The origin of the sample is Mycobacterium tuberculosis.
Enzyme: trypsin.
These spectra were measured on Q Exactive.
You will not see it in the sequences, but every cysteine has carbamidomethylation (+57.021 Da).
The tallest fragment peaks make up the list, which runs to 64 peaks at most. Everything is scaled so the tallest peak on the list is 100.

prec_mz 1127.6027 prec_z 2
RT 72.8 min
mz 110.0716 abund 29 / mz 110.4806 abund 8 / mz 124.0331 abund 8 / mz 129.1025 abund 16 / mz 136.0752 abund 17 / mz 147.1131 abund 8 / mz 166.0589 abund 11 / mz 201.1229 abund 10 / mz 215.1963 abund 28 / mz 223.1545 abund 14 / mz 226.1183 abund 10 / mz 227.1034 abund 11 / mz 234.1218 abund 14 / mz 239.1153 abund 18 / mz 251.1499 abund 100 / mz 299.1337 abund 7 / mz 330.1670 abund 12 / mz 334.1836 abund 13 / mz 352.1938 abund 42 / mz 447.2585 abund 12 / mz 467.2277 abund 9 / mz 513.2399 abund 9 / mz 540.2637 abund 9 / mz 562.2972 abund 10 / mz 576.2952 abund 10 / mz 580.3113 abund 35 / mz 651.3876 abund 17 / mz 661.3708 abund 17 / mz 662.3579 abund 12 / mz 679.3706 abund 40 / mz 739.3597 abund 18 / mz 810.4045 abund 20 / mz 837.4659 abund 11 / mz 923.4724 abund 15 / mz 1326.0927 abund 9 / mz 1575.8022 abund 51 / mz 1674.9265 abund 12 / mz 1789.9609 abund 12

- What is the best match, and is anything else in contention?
  #1 LHTLDVPELEALLAYEQATK, 99%

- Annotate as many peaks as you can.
  110.0716  imm. H
129.1025  y1-H2O
136.0752  imm. Y
147.1131  y1
223.1545  a2
227.1034  internal-PE
239.1153  internal-HT
251.1499  b2
330.1670  internal-TLD
334.1836  b3-H2O
352.1938  b3
447.2585  y4
540.2637  internal-PELEA
562.2972  b5-H2O
576.2952  y5
580.3113  b5
661.3708  b6-H2O
679.3706  b6
739.3597  y6
810.4045  y7
923.4724  y8
1575.8022  y14
1674.9265  y15
1789.9609  b16-H2O

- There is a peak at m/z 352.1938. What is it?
  At m/z 352.1938: b3, corresponding to the first 3 residues (LHT), charge 1+.

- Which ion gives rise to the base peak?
  Ion: b2. m/z: 251.1499. Corresponds to the first 2 residues (LH), charge 1+.